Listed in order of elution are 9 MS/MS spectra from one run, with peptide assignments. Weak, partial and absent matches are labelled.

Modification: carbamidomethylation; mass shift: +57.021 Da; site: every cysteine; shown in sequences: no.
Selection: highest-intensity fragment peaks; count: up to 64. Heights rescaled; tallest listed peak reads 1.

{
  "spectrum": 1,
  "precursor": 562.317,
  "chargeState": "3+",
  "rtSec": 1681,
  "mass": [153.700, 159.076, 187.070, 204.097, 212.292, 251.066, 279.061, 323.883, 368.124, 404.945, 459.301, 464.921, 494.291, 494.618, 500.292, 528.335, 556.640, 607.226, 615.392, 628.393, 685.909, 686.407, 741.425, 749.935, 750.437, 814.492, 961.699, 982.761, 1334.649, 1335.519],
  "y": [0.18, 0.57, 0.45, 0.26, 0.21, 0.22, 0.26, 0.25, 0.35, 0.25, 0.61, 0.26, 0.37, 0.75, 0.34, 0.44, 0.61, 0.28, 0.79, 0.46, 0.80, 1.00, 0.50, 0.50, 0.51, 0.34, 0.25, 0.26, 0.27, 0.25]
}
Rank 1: DAQDSLKLAQGVGKVR
Estimated confidence: 0.90
Neutral mass: 1683.929 Da
Fragment annotation: y4 at 459.301, y6 at 615.392, y8 at 814.492, y10++ at 528.335, y12++ at 628.393, y13++ at 685.909, y14++ at 749.935, y14+++ at 500.292, b2 at 187.070, y14-NH3++ at 741.425, a2 at 159.076, parent-NH3+++ at 556.640, y13++ 13C at 686.407, y14++ 13C at 750.437

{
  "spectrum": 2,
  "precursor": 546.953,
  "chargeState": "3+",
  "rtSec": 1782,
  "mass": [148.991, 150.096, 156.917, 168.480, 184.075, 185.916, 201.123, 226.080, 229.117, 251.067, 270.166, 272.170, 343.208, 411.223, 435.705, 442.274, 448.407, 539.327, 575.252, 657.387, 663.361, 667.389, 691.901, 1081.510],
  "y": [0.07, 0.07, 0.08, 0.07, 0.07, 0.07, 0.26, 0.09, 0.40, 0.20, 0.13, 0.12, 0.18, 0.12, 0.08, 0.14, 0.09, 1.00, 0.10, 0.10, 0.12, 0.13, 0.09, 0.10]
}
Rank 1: VEVTISNDNQPVAPR
Estimated confidence: 0.90
Neutral mass: 1637.837 Da
Fragment annotation: y2 at 272.170, y3 at 343.208, y4 at 442.274, y5 at 539.327, y5++ at 270.166, y6 at 667.389, b2 at 229.117, b4-H2O at 411.223, a2 at 201.123

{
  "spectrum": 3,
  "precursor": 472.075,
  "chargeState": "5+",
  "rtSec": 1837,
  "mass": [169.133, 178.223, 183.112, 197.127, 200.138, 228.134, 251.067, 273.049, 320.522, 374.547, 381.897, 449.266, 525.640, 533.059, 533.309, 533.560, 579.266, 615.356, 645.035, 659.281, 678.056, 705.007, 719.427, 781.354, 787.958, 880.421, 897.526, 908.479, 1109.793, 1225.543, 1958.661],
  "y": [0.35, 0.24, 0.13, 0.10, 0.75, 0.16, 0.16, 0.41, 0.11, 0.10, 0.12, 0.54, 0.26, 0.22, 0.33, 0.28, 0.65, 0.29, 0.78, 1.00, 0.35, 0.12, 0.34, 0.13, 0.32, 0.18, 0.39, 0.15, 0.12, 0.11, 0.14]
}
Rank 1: NIPVGSTIHGIELKPGKGAQIAR
Estimated confidence: 0.90
Neutral mass: 2355.339 Da
Fragment annotation: y6 at 615.356, y9 at 897.526, y9++ at 449.266, y14++ at 719.427, y15++ at 787.958, y15+++ at 525.640, y19+++ at 645.035, y20+++ at 678.056, b2 at 228.134, a2 at 200.138, internal-PV-CO at 169.133, internal-PV at 197.127

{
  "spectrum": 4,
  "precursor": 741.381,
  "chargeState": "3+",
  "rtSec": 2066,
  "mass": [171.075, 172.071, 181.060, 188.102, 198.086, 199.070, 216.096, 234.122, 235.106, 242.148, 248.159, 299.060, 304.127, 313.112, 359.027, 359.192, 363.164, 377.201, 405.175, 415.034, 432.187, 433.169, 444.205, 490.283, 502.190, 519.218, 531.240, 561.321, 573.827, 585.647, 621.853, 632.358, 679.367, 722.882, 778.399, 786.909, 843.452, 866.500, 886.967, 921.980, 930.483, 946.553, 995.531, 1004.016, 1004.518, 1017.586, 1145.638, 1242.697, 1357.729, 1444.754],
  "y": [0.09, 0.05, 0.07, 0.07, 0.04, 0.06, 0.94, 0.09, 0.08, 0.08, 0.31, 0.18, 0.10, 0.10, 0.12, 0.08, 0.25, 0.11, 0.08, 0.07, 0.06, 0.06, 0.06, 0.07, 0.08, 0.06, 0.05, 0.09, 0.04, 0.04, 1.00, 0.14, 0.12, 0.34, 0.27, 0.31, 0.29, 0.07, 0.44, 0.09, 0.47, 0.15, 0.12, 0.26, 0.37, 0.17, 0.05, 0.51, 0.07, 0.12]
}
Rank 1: TNFSSLQSDPQASKVAALETK
Estimated confidence: 0.99
Neutral mass: 2221.121 Da
Fragment annotation: y2 at 248.159, y3 at 377.201, y4 at 490.283, y5 at 561.321, y6 at 632.358, y9 at 946.553, y10 at 1017.586, y11 at 1145.638, y12 at 1242.697, y12++ at 621.853, y13 at 1357.729, y13++ at 679.367, y14 at 1444.754, y14++ at 722.882, y15++ at 786.909, y16++ at 843.452, y17++ at 886.967, y18++ at 930.483, y19++ at 1004.016, b2 at 216.096, b3 at 363.164, y3-H2O at 359.192, y15-NH3++ at 778.399, b2-H2O at 198.086, b2-NH3 at 199.070, b4-H2O at 432.187, b4-NH3 at 433.169, b5-H2O at 519.218, a2 at 188.102, internal-FS at 235.106, internal-LQ at 242.148, internal-LQSD at 444.205, y19++ 13C at 1004.518

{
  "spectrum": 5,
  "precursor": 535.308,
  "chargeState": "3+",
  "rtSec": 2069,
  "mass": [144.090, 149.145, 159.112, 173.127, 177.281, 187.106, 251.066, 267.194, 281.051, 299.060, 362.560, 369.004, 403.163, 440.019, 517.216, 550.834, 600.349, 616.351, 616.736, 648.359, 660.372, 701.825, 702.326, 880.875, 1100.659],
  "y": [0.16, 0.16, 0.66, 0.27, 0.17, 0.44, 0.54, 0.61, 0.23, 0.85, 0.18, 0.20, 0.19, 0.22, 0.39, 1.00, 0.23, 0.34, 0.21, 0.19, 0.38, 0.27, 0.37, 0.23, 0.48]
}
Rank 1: SVVSMPSSTLKVAVAK
Estimated confidence: 0.90
Neutral mass: 1602.902 Da
Fragment annotation: y3++ at 159.112, y11 at 1100.659, y11++ at 550.834, y12++ at 616.351, b2 at 187.106, internal-SMPS at 403.163

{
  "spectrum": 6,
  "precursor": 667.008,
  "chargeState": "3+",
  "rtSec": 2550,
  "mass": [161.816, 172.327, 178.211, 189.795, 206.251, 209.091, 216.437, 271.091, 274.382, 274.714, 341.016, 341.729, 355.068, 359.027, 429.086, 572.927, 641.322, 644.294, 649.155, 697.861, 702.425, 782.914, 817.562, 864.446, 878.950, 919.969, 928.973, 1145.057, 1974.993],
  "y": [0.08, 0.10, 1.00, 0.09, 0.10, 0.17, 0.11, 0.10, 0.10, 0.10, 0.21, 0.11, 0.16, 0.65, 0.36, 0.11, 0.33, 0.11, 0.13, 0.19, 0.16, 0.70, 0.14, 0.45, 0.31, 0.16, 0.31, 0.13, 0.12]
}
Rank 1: AAEYGLIDSVYDKRQLAS
Estimated confidence: 0.90
Neutral mass: 1998.002 Da
Fragment annotation: y6 at 702.425, y11++ at 641.322, y12++ at 697.861, y14++ at 782.914, y15++ at 864.446, y16++ at 928.973, y16-H2O++ at 919.969

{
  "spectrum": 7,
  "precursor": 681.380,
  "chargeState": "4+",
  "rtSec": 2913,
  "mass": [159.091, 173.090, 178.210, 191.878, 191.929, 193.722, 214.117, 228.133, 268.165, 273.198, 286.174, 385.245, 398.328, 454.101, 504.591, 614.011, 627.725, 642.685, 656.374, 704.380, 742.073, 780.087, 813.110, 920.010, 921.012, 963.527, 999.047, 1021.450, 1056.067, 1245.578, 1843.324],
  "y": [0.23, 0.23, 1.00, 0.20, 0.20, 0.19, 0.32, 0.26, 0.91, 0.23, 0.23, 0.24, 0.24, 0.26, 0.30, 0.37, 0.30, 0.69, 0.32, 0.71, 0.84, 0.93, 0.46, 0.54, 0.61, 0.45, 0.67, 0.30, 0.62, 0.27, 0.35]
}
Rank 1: ATIVNLNASPEERFAAVVALQKQPR
Estimated confidence: 0.90
Neutral mass: 2721.491 Da
Fragment annotation: y5 at 656.374, y16++ at 920.010, y17++ at 963.527, y17+++ at 642.685, y18++ at 999.047, y19++ at 1056.067, y19+++ at 704.380, y20+++ at 742.073, y21+++ at 780.087, y22+++ at 813.110, b2 at 173.090, b3 at 286.174, b4 at 385.245, b3-H2O at 268.165, internal-VN at 214.117, internal-NL at 228.133

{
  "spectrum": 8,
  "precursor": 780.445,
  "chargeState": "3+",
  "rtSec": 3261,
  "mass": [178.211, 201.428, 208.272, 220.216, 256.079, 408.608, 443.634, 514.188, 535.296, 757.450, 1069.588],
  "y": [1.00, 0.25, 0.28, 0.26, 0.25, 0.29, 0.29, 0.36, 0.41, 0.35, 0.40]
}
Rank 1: ALTKDQLIADIAESIAAPKATAK
Estimated confidence: 0.60
Neutral mass: 2338.313 Da
Fragment annotation: y8 at 757.450, b10 at 1069.588, b10++ at 535.296

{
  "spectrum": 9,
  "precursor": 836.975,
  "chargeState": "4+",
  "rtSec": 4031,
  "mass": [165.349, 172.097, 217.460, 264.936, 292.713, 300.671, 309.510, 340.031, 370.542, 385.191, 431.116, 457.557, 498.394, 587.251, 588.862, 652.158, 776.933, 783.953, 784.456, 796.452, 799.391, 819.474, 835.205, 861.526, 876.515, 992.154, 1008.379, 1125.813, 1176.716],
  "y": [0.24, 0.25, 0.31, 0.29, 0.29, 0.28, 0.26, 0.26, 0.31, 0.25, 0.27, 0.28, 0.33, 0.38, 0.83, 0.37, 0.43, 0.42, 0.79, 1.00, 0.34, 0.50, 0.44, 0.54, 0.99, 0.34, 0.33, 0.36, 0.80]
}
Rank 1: VGEGVQLLPMTAGEIVLAYNLPGNPKGLKLPR
Estimated confidence: 0.60
Neutral mass: 3343.871 Da
Fragment annotation: y11 at 1176.716, y11++ at 588.862, y14++ at 783.953, y15++ at 819.474, b8 at 796.452, internal-PMTAGE at 587.251, y14++ 13C at 784.456

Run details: Peptides were generated by digestion with trypsin. MS instrument: Orbitrap Fusion Lumos | fragmentation: HCD.